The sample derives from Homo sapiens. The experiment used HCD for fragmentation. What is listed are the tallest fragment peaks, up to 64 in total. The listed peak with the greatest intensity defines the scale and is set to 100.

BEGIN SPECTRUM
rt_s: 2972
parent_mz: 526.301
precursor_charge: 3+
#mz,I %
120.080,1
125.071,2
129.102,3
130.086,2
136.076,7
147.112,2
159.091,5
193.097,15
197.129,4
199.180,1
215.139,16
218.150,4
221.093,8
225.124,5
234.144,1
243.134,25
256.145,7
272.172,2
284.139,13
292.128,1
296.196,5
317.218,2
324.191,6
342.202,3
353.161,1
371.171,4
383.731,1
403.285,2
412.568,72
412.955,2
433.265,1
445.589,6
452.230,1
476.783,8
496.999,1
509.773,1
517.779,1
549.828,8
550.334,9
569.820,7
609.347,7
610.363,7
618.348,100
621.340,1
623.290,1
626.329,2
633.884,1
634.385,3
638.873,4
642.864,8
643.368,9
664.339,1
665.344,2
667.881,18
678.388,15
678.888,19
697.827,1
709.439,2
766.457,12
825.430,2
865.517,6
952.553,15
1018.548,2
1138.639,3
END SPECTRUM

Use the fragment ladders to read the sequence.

Neutral precursor mass: 1575.881 Da, from m/z 526.301 at charge 3+.

Take water plus a proton (19.018) as the start and read the y series from the C-terminus:
y1 147.112: +128.094 = K
y2 218.150: +71.038 = A
y3 317.218: +99.068 = V
y? 610.363: +293.145 = tentatively H + R, order unknown
y? 709.439: +99.076 = V
y? 766.457: +57.018 = G
y? 865.517: +99.060 = V
y? 952.553: +87.036 = S
y? 1138.639: +186.086 = W
Remaining mass between the last y ion and MH+: 438.25 = a stretch that the mass alone does not identify

b-ion series, N-terminus onward, starting at 1.007 (a proton):
b2 243.134: +242.127 = tentatively E + L/I, or K + N, order unknown
b3 342.202: +99.068 = V

Across the two ladders, b 342.202 to the complement of y 1138.639: 97.05 = P

Putting the steps together: <gap 242.127>VPWSVGV<gap 293.145>VAK. This is not a full sequence.

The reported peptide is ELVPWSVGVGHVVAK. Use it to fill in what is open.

242.127 Da is EL, whose residues add up to 242.127.
293.145 Da is GHV, whose residues add up to 293.149.
Calculated mass 1575.877 Da; observed 1575.881 Da.

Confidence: near certain, 99%
Matched peaks: y1-18 (129.102); y1-17 (130.086); y1 (147.112); imm W (159.091); int(VP) (197.129); a2 (215.139); y2 (218.150); b2-18 (225.124); b2 (243.134); int(PW-28) (256.145); int(PW) (284.139); y3 (317.218); b3-18 (324.191); b3 (342.202); int(PWS-18) (353.161); int(PWS) (371.171); y8^2+ (383.731); y12^3+ (412.568); y9^2+ (433.265); y13^3+ (445.589); y10^2+ (476.783); y11^2+ (569.820); y12-18^2+ (609.347); y6 (610.363); y12^2+ (618.348); int(PWSVGV) (626.329); y13^2+ (667.881); y7 (709.439); y8 (766.457); y9 (865.517); y10 (952.553); y11 (1138.639)